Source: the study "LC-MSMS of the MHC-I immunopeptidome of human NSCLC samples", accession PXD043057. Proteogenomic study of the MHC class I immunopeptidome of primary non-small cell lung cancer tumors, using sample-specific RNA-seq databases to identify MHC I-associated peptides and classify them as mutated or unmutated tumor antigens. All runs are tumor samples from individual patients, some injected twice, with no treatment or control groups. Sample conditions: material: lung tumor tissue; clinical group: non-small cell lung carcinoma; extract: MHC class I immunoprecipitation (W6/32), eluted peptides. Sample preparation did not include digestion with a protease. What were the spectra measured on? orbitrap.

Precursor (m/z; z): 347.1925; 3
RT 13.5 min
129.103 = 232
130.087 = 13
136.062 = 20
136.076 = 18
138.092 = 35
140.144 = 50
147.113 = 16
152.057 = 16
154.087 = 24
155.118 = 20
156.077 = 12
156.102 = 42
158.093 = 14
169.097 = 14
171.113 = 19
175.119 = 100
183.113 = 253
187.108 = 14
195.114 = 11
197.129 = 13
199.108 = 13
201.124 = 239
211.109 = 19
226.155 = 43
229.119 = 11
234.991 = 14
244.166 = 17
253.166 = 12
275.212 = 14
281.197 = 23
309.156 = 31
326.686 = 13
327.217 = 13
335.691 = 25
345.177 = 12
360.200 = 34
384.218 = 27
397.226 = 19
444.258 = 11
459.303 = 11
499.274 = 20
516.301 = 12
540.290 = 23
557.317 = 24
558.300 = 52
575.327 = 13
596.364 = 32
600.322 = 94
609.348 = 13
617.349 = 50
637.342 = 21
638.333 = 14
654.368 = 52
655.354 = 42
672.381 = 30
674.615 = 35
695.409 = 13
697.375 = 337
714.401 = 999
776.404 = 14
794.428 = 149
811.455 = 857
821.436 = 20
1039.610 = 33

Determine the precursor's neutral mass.
The expression (m/z − 1.00728) × 3 evaluates to 1038.556 Da.

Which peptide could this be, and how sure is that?
EVPPTRGQR (confident)

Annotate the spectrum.
y1-NH3 at 158.09, int(PT-CO) at 171.11, y1 at 175.12, int(PP) at 195.11, int(VP) at 197.13, int(PT) at 199.11, a2 at 201.12, b2-H2O at 211.11, b2 at 229.12, y3 at 360.20, y7-H2O++ at 397.23, y4-NH3 at 499.27, y4 at 516.30, int(PTRGQ) at 540.29, y5-NH3 at 600.32, y5 at 617.35, int(PPTRGQ) at 637.34, y6-NH3 at 697.38, y6 at 714.40, y7-NH3 at 794.43, y7 at 811.46

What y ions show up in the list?
y1, y3, y4, y5, y6 and y7.

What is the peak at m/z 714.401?
Peak m/z 714.401 -> y6: the last 6 residues (PTRGQR), charge 1+.

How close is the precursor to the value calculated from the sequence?
Calculation gives m/z 347.1930, hence an error of -1.3 ppm.

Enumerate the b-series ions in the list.
b2.